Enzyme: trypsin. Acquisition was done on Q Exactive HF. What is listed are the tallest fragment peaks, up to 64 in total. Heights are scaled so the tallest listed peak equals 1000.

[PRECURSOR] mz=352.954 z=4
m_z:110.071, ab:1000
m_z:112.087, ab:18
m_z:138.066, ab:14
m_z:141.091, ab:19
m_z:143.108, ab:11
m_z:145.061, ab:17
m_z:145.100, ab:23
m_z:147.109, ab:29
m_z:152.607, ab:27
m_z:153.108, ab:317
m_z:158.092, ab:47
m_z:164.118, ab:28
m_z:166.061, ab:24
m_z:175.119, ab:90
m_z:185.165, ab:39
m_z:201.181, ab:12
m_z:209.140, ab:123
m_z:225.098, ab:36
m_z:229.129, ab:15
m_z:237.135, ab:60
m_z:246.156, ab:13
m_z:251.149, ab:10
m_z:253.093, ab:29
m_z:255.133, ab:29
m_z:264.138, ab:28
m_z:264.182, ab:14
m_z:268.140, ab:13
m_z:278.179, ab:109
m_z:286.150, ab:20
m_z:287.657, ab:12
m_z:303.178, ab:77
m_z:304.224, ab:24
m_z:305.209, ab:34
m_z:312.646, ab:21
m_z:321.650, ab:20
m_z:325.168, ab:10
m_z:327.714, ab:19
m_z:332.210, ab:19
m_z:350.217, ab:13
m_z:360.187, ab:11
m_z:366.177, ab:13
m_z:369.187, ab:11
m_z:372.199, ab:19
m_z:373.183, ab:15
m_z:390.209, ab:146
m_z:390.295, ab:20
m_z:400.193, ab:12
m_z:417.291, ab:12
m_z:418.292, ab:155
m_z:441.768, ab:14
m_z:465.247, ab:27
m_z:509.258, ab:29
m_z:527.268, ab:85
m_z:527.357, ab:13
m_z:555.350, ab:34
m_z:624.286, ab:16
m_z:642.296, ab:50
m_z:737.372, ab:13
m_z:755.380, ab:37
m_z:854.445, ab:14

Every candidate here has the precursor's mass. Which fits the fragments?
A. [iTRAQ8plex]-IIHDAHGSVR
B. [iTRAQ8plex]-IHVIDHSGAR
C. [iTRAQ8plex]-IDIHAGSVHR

[iTRAQ8plex]-IHVIDHSGAR, labeled B.

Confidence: almost certain
Ions assigned: 110.071: imm. H | 112.087: imm. R-NH3 | 145.061: internal SG | 158.092: y1-NH3 | 175.119: y1 | 209.140: internal HV-CO | 225.098: internal HS | 229.129: y2-NH3 | 237.135: internal HV | 246.156: y2 | 253.093: internal DH | 255.133: y5-H2O 2+ | 264.138: y5 2+ | 278.179: b2 2+ | 286.150: y3-NH3 | 303.178: y3 | 312.646: y6-H2O 2+ | 321.650: y6 2+ | 327.714: b3 2+ | 350.217: internal HVI | 366.177: internal IDH | 369.187: y7-H2O 2+ | 372.199: y4-H2O | 373.183: y4-NH3 | 390.209: y4 | 390.295: a1 | 418.292: b1 | 441.768: b5 2+ | 465.247: internal HVID | 509.258: y5-H2O | 527.268: y5 | 527.357: a2 | 555.350: b2 | 624.286: y6-H2O | 642.296: y6 | 737.372: y7-H2O | 755.380: y7 | 854.445: y8